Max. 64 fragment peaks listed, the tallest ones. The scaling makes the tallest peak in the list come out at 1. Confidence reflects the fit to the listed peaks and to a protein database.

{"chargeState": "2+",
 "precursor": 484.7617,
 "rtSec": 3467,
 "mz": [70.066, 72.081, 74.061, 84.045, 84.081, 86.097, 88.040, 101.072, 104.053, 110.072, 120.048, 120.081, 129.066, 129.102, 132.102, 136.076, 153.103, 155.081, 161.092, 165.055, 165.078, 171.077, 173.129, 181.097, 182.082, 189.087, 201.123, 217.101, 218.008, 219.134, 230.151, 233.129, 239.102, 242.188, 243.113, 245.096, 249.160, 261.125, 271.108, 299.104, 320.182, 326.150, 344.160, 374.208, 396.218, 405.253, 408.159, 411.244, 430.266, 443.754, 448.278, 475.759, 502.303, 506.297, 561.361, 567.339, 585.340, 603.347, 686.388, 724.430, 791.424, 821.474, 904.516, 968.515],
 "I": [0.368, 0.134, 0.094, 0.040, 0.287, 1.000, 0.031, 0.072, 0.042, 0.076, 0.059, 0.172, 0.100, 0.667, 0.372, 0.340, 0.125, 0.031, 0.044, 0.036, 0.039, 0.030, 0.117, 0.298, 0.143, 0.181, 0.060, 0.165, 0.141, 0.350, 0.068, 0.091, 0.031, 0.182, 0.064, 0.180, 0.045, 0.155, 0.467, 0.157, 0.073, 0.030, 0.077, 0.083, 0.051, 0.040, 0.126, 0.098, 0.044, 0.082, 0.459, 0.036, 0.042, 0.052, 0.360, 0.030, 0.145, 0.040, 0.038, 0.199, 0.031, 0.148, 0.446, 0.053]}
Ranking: {"M(ox)PYIKTSL": "near certain, 99%"}
Elemental formula: C44H73N9O13S
Error: +4.1 ppm
Matched intensity: 66%
Backbone bonds with an ion: 7 of 7
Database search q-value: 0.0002
From protein: Cytoplasmic aconitate hydratase (ACO1, P21399)
Taxon: Homo sapiens
Precursor neutral mass: 967.509 Da
Order taken from the database: none
Labelled peaks:
70.066	immonium P
74.061	immonium T
84.081	immonium K-17
86.097	immonium L/I
104.053	immonium M
120.048	a1
132.102	y1
136.076	immonium Y
161.092	int(TS-28)
171.077	int(TS-18)
181.097	b2-64
189.087	int(TS)
201.123	y2-18
217.101	a2
219.134	y2
230.151	int(KT)
233.129	int(PY-28)
242.188	int(IK)
245.096	b2
261.125	int(PY)
320.182	y3
344.160	b3-64
374.208	int(PYI)
405.253	int(YIK)
408.159	b3
411.244	y7^2
430.266	y4-18
448.278	y4
475.759	precursor-18^2
502.303	int(PYIK)
506.297	int(YIKT)
561.361	y5
585.340	b5-64
603.347	int(PYIKT)
686.388	b6-64
724.430	y6
821.474	y7
968.515	precursor

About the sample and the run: Species sampled: Homo sapiens. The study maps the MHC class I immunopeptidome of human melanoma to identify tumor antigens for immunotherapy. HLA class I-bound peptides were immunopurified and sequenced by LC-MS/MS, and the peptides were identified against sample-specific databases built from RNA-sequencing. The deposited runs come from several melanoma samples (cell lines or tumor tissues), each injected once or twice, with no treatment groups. Sample conditions: extract: MHC class I immunoprecipitated peptides. No protease was added before measurement. Acquisition was done on orbitrap.